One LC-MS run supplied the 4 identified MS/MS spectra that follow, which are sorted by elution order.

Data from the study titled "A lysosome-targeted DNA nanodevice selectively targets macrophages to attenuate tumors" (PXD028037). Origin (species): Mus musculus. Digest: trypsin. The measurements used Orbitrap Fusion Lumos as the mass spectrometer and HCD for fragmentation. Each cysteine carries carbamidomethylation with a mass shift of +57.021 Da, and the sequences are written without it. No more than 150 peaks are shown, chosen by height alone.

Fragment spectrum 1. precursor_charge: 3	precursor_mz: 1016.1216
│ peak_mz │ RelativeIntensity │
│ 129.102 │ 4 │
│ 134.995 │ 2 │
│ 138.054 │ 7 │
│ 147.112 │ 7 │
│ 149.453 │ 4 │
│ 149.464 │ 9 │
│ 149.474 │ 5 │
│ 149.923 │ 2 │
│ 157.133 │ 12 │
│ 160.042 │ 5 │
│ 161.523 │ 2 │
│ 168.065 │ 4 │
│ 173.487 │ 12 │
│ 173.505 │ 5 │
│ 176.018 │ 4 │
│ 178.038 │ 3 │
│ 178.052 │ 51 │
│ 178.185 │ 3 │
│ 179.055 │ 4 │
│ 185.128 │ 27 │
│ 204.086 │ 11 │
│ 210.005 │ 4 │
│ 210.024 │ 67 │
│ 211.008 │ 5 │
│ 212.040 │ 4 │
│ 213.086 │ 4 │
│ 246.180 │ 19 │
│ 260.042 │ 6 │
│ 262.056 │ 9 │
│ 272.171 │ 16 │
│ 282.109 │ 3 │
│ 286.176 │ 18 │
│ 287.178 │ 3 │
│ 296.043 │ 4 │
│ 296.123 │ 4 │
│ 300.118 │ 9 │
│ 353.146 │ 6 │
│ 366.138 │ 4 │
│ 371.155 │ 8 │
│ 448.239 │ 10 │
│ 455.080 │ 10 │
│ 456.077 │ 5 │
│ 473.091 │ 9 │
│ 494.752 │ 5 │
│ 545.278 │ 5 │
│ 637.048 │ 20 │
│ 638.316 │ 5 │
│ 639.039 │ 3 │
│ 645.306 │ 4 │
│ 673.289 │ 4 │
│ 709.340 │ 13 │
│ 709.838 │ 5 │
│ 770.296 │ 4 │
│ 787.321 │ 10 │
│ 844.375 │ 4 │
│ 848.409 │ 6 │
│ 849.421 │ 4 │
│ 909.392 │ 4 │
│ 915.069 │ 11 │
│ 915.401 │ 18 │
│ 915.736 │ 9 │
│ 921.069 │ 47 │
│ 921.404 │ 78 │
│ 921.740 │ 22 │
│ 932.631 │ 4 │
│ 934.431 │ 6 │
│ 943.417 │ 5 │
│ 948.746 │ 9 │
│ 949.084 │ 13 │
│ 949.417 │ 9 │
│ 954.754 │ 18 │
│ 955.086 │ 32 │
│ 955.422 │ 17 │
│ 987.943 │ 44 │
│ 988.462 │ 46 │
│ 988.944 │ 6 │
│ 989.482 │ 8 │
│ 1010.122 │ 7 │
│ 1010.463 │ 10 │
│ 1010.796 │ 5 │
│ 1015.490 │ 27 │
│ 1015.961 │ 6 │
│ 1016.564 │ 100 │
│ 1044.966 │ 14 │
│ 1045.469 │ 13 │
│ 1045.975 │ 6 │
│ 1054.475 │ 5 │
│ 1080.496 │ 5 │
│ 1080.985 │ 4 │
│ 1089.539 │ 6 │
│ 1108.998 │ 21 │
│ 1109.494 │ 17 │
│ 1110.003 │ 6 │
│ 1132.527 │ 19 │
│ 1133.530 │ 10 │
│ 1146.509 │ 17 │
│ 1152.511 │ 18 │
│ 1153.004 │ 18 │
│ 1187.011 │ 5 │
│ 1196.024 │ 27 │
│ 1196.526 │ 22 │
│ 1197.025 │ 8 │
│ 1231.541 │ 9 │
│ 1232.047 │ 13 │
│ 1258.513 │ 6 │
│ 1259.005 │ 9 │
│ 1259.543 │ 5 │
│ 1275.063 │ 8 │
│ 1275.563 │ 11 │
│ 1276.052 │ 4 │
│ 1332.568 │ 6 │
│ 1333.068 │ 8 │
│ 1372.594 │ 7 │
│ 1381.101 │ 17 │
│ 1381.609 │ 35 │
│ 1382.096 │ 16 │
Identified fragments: 147.112 (y1 +K), 246.180 (y2 +V), 448.239 (y4 +SD), 494.752 (y9^2+), 1089.539 (y10 +T), 545.278 (y10^2+), 645.306 (y12^2+ +AE), 987.943 (y18^2+), 1044.966 (y19^2+ +N), 1080.496 (y20^2+ +A), 1108.998 (y21^2+ +G), 1152.511 (y22^2+ +S), 1196.024 (y23^2+ +S), 1231.541 (y24^2+ +A), 1275.063 (y25^2+ +S), 1332.568 (y26^2+ +D), 1381.101 (y27^2+ +P), 921.069 (y27^3+), 954.754 (y28^3+ +T), 185.128 (b2 +AL), 286.176 (b3 +T), 129.102 (y1-H2O), 1187.011 (y23-H2O^2+), 1372.594 (y27-NH3^2+), 638.316 (b7-H2O), 1054.475 (b12-H2O), 157.133 (a2), 1010.122 (precursor-H2O^3+), 282.109 (int PDS-H2O), 300.118 (int PDS), 371.155 (int PDSA), 287.178 (b3 isotope), 921.404 (y27^3+ isotope), 921.740 (y27^3+ 2nd isotope), 955.086 (y28^3+ isotope), 955.422 (y28^3+ 2nd isotope), 1010.463 (precursor-H2O^3+ isotope), 1010.796 (precursor-H2O^3+ 2nd isotope), 1045.469 (y19^2+ isotope), 1045.975 (y19^2+ 2nd isotope), 1109.494 (y21^2+ isotope), 1110.003 (y21^2+ 2nd isotope), 1153.004 (y22^2+ isotope), 1196.526 (y23^2+ isotope), 1197.025 (y23^2+ 2nd isotope), 1232.047 (y24^2+ isotope), 1275.563 (y25^2+ isotope), 1333.068 (y26^2+ isotope), 1381.609 (y27^2+ isotope)
Candidate sequences:
  ALTPDSASSGANPESQEDAETPAKEDSDVK, 0.99

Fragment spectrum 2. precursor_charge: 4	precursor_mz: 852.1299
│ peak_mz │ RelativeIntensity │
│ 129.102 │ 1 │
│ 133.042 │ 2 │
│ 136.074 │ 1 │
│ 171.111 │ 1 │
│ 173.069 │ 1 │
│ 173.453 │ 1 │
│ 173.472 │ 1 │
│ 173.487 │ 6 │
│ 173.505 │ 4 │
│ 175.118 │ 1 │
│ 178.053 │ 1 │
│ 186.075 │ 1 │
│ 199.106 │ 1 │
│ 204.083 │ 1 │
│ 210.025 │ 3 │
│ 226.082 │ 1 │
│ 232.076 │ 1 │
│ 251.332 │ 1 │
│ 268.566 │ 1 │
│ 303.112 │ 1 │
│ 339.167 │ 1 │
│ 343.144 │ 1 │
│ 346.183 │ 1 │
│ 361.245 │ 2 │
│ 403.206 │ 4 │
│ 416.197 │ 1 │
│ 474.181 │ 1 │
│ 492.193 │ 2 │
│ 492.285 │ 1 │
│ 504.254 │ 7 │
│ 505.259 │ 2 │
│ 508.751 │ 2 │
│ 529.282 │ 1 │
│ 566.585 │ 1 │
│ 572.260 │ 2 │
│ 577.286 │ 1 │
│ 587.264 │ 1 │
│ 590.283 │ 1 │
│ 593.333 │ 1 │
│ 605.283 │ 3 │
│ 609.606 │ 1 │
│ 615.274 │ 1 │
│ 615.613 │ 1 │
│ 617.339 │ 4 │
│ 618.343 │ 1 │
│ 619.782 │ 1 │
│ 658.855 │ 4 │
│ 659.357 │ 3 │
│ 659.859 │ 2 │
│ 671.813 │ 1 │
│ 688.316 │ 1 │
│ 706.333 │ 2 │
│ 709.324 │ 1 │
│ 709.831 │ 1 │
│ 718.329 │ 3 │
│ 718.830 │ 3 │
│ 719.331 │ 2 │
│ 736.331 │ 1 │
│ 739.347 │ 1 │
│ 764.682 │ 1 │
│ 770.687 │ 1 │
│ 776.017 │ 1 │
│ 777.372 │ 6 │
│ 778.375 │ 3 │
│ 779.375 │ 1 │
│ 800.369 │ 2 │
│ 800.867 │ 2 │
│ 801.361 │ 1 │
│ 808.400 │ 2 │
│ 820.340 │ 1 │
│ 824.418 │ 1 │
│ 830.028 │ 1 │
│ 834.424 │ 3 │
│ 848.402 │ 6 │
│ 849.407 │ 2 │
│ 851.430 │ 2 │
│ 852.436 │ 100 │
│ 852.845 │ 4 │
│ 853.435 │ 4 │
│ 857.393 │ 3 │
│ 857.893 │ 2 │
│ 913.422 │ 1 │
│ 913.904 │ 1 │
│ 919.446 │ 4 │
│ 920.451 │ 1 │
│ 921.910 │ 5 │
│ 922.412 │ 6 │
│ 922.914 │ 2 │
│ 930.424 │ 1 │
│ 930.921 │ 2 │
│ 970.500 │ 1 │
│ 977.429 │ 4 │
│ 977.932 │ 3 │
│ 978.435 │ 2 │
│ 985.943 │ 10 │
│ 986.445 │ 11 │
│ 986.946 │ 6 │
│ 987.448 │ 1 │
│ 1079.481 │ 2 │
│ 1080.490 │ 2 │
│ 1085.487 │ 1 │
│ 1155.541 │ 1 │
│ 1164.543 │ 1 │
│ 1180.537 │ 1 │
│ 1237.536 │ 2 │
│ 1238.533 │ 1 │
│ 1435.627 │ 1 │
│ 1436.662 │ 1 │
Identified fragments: 175.118 (y1 +R), 346.183 (y3 +GN), 403.206 (y4 +G), 504.254 (y5 +T), 617.339 (y6 +I), 777.372 (y7 +C), 848.402 (y8 +A), 919.446 (y9 +A), 1079.481 (y10 +C), 1180.537 (y11 +T), 1237.536 (y12 +G), 1435.627 (y14 +PT), 718.329 (y14^2+), 808.400 (b8), 508.751 (b10^2+ +AH), 590.283 (b11^2+ +Y), 671.813 (b12^2+ +Y), 736.331 (b13^2+ +E), 800.369 (b14^2+ +Q), 857.393 (b15^2+ +N), 921.910 (b16^2+ +E), 985.943 (b17^2+ +Q), 416.197 (y8-NH3^2+), 709.324 (y14-H2O^2+), 577.286 (b6-NH3), 977.429 (b17-NH3^2+), 204.083 (int CA-CO), 232.076 (int CA), 303.112 (int CAA), 133.042 (Imm-C(cam)), 136.074 (Imm-Y), 505.259 (y5 isotope), 618.343 (y6 isotope), 709.831 (y14-H2O^2+ isotope), 718.830 (y14^2+ isotope), 719.331 (y14^2+ 2nd isotope), 778.375 (y7 isotope), 779.375 (y7 2nd isotope), 800.867 (b14^2+ isotope), 849.407 (y8 isotope), 857.893 (b15^2+ isotope), 920.451 (y9 isotope), 922.412 (b16^2+ isotope), 922.914 (b16^2+ 2nd isotope), 977.932 (b17-NH3^2+ isotope), 978.435 (b17-NH3^2+ 2nd isotope), 986.445 (b17^2+ isotope), 986.946 (b17^2+ 2nd isotope), 987.448 (b17^2+ 3rd isotope), 1080.490 (y10 isotope), 1238.533 (y12 isotope)
Candidate sequences:
  KAADAHVDAHYYEQNEQPTGTCAACITGGNR, 0.99

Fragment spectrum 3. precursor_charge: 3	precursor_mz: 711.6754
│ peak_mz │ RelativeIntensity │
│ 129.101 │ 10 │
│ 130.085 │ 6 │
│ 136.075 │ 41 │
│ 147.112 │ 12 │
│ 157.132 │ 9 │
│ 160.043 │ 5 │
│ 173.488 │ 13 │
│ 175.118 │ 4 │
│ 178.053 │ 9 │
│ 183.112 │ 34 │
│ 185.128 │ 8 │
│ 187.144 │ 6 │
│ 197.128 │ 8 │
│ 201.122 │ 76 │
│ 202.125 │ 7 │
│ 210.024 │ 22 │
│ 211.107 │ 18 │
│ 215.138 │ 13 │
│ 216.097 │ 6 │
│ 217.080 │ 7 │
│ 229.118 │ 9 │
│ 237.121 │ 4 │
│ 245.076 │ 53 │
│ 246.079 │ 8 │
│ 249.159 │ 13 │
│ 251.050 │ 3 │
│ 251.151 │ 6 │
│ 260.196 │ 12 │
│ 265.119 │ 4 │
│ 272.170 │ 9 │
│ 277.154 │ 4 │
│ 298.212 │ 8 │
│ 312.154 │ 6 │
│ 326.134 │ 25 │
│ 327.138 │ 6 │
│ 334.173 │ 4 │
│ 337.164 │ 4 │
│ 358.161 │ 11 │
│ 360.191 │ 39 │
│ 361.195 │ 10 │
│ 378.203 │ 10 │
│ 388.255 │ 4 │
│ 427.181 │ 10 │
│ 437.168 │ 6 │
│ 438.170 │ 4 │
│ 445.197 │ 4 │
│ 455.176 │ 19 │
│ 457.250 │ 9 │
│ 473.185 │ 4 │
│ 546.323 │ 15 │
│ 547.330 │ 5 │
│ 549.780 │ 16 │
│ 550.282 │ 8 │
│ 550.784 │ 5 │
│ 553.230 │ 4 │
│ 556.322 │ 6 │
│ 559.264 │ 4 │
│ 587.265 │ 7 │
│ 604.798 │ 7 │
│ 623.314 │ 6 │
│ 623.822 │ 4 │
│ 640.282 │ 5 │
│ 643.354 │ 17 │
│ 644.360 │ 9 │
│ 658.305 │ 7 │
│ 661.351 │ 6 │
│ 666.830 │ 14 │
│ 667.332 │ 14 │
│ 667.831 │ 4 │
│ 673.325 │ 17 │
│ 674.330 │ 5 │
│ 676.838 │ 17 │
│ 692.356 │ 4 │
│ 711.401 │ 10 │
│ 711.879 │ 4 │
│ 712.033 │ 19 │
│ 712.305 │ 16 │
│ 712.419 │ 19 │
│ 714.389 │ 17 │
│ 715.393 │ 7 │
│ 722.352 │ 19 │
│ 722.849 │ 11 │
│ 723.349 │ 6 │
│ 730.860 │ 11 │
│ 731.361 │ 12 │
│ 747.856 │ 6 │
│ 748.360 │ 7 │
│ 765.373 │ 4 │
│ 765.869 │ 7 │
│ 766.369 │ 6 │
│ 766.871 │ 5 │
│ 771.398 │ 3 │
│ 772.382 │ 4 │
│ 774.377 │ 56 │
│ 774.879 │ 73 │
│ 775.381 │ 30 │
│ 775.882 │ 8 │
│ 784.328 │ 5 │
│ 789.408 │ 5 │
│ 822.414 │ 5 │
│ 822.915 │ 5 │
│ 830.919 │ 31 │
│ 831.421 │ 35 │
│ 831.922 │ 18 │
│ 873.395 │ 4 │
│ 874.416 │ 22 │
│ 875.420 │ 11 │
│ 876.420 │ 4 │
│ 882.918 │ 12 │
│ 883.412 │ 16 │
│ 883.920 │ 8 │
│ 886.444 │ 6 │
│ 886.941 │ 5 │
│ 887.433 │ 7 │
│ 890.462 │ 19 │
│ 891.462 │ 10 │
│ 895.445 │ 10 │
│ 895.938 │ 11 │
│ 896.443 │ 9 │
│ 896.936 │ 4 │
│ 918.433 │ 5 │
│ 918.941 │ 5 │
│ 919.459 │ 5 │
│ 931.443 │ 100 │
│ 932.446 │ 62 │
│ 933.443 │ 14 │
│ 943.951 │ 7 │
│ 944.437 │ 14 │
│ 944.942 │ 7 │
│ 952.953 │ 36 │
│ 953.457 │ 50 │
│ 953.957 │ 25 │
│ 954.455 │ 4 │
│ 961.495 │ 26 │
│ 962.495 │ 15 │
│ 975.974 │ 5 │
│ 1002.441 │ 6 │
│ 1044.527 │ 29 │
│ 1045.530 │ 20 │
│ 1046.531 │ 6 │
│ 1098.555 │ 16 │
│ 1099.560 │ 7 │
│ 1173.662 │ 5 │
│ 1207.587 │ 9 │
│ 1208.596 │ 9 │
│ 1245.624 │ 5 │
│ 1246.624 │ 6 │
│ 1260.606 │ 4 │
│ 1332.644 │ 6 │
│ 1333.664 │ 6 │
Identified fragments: 147.112 (y1 +K), 260.196 (y2 +L), 388.255 (y3 +Q), 546.323 (y5 +SA), 661.351 (y6 +D), 789.408 (y7 +Q), 890.462 (y8 +T), 961.495 (y9 +A), 1098.555 (y10 +H), 549.780 (y10^2+), 1245.624 (y11 +F), 623.314 (y11^2+), 1332.644 (y12 +S), 666.830 (y12^2+), 730.860 (y13^2+ +Q), 774.377 (y14^2+ +S), 830.919 (y15^2+ +L), 895.445 (y16^2+ +E), 952.953 (y17^2+ +D), 229.118 (b2 +EV), 473.185 (b4 +DE), 129.101 (y1-H2O), 130.085 (y1-NH3), 771.398 (y7-H2O), 772.382 (y7-NH3), 722.352 (y13-NH3^2+), 765.373 (y14-H2O^2+), 765.869 (y14-NH3^2+), 822.414 (y15-NH3^2+), 943.951 (y17-H2O^2+), 944.437 (y17-NH3^2+), 211.107 (b2-H2O), 326.134 (b3-H2O), 455.176 (b4-H2O), 784.328 (b7-NH3), 201.122 (a2), 358.161 (int DEL), 202.125 (a2 isotope), 327.138 (b3-H2O isotope), 547.330 (y5 isotope), 550.282 (y10^2+ isotope), 550.784 (y10^2+ 2nd isotope), 667.332 (y12^2+ isotope), 667.831 (y12^2+ 2nd isotope), 722.849 (y13-NH3^2+ isotope), 723.349 (y13-NH3^2+ 2nd isotope), 731.361 (y13^2+ isotope), 766.369 (y14-NH3^2+ isotope), 766.871 (y14-NH3^2+ 2nd isotope), 774.879 (y14^2+ isotope), 775.381 (y14^2+ 2nd isotope), 775.882 (y14^2+ 3rd isotope), 822.915 (y15-NH3^2+ isotope), 831.421 (y15^2+ isotope), 831.922 (y15^2+ 2nd isotope), 891.462 (y8 isotope), 944.942 (y17-NH3^2+ isotope), 953.457 (y17^2+ isotope), 953.957 (y17^2+ 2nd isotope), 954.455 (y17^2+ 3rd isotope), 962.495 (y9 isotope), 1099.560 (y10 isotope), 1246.624 (y11 isotope)
Candidate sequences:
  EVDELSQSFHATQDSAQLK, 0.99

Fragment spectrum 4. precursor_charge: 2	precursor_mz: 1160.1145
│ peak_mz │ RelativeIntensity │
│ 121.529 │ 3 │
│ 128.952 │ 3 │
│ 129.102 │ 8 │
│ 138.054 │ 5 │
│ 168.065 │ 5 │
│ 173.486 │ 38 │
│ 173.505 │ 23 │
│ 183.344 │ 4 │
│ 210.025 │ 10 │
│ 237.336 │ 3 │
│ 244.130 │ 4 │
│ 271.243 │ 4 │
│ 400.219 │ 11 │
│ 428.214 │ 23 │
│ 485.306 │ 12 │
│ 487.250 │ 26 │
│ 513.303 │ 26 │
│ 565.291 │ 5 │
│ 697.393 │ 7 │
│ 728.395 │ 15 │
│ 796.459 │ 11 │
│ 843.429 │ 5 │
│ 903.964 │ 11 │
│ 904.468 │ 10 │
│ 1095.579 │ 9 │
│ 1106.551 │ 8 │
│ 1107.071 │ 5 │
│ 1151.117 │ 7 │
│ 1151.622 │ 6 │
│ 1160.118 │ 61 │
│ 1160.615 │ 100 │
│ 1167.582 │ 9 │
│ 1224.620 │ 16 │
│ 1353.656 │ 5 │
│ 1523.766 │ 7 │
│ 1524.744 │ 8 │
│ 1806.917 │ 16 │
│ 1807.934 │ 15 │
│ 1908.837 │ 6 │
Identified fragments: 487.250 (y5), 728.395 (y7 +LQ), 843.429 (y8 +D), 1167.582 (y11 +PNI), 1224.620 (y12 +G), 1353.656 (y13 +E), 1523.766 (y15 +GL), 1806.917 (y18 +PSV), 903.964 (y18^2+), 513.303 (b5), 697.393 (b7 +PS), 796.459 (b8 +V), 129.102 (y1-H2O), 485.306 (a5), 1151.117 (precursor-H2O^2+), 1160.118 (precursor^2+), 244.130 (int SVG), 400.219 (int KGDV), 904.468 (y18^2+ isotope), 1151.622 (precursor-H2O^2+ isotope), 1160.615 (precursor^2+ isotope), 1807.934 (y18 isotope)
Candidate sequences:
  IKGDVPSVGLEGPNIDLQGPEGK, 0.90